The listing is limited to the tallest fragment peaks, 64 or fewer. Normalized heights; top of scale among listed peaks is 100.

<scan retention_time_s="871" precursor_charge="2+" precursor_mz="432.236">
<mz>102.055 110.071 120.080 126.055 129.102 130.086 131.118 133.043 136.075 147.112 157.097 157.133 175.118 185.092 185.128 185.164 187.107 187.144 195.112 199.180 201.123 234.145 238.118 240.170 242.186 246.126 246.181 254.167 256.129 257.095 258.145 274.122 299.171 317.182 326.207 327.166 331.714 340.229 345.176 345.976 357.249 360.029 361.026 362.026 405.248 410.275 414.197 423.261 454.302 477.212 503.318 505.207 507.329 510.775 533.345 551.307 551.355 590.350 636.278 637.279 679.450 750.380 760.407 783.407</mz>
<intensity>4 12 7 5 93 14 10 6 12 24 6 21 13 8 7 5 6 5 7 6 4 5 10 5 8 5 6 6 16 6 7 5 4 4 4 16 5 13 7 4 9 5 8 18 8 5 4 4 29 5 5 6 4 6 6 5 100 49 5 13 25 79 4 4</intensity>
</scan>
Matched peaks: y1 (147.112) | y2 (246.181) | y5 (503.318) | y6 (590.350) | y7 (750.380) | b2 (274.122) | b5 (505.207) | y1-H2O (129.102) | y1-NH3 (130.086) | a2 (246.126) | a5 (477.212) | int SGL (258.145) | int SSGL (345.176) | C(cam) immonium (133.043)
Potential peptides:
1. IC(+57.02)SSGLVK (99%)
Calculated monoisotopic mass: 862.4582 Da; Matched intensity: 38%; Precursor neutral mass: 862.457 Da; Order not fixed by the main ion series: S4-G5

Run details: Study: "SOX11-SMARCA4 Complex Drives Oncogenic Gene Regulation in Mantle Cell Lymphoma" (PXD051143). Material from Homo sapiens was analysed. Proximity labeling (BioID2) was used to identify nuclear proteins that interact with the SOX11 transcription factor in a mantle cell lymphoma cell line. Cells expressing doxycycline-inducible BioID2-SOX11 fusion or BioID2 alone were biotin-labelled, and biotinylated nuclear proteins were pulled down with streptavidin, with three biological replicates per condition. Sample conditions: strain: JVM2; material: nuclear protein extract; genotype: BioID2-SOX11 fusion; treatment: doxycycline 0.1 ug/mL and biotin 50 uM; time: 24 h; extract: streptavidin pull-down of biotinylated proteins. Enzyme: trypsin. Instrument: Orbitrap Fusion Lumos (fragmentation by HCD).